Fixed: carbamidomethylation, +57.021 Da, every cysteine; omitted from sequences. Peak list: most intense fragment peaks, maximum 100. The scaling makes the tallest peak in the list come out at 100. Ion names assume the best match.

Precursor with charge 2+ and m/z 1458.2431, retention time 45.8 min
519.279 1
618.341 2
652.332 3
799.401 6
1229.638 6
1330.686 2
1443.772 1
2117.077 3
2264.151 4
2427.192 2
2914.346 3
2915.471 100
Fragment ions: 519.279 = y5, 618.341 = y6 +V, 1229.638 = y12, 1330.686 = y13 +T, 1443.772 = y14 +L, 2117.077 = y20, 2264.151 = y21 +F, 2427.192 = y22 +Y, 652.332 = b5, 799.401 = b6 +F, 2915.471 = prec
Putative IDs: {"EFIVYFPFDQSVLTPEAQSVVTEAAK": "fairly confident, 90%"}
Modified residues: none; Formula: C136H203N29O42; Precursor mass error: +2.6 ppm; Matched intensity: 98%; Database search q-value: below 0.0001; Stretches of unproven order: E1-V4, P7-V12, P15-V20, T22-K26

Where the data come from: The sample was sourced from Caulobacter vibrioides NA1000. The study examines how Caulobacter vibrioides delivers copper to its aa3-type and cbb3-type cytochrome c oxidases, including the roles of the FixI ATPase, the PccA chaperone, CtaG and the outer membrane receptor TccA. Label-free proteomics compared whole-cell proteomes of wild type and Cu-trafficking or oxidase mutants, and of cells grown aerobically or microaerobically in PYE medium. Sample conditions: strain: NA1000; material: whole cells. The proteins had been digested by trypsin. Spectra from timsTOF Pro.